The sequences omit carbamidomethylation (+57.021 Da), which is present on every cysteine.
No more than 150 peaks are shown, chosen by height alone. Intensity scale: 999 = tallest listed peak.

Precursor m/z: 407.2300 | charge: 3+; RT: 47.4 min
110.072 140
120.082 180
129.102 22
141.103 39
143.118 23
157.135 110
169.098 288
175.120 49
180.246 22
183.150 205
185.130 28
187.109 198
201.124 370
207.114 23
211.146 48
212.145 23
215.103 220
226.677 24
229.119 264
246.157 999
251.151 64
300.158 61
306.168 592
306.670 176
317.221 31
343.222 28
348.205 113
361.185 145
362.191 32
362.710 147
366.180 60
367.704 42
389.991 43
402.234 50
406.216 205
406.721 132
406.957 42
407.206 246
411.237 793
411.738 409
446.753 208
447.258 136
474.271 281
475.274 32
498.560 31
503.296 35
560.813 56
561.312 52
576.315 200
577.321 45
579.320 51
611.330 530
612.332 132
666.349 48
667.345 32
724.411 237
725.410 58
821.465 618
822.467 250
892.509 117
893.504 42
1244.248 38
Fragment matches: y1+ +R (175.12), y2+ +A (246.16), y3+ +D (361.19), y4+ +L (474.27), y5+ +H (611.33), y5++ (306.17), y6+ +L (724.41), y6++ (362.71), y7+ +P (821.47), y7++ (411.24), y8+ +A (892.51), y8++ (446.75), y9++ +L (503.30), y10++ +D (560.81), b2+ +VD (215.10), y7-H2O++ (402.23), a2+ (187.11), internal AP-CO (141.10), internal LA-CO (157.14), internal AP (169.10), internal PL-CO (183.15), internal LA (185.13), internal DL-CO (201.12), internal PL (211.15), internal DL (229.12), internal LH (251.15), internal DLA (300.16), internal PLH (348.21), internal HLD (366.18), internal PLHLD (576.32), imm(H) (110.07), y5++ isotope (306.67), y3+ isotope (362.19), y7++ isotope (411.74), y8++ isotope (447.26), y4+ isotope (475.27), y10++ isotope (561.31), internal PLHLD isotope (577.32), y5+ isotope (612.33), y6+ isotope (725.41), y7+ isotope (822.47)
ID: VDLAPLHLDAR (highly likely)
PTMs: none
Calculated monoisotopic mass: 1218.6721 Da
Error: -3.2 ppm
Share of listed intensity explained: 87%
Protein: General transcription factor 3C polypeptide 3 (GTF3C3, Q9Y5Q9)
Protein positions: 483-493
Taxon: Homo sapiens
Order not fixed by the main ion series: none

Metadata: Organism: Homo sapiens. Fragmentation mode: HCD.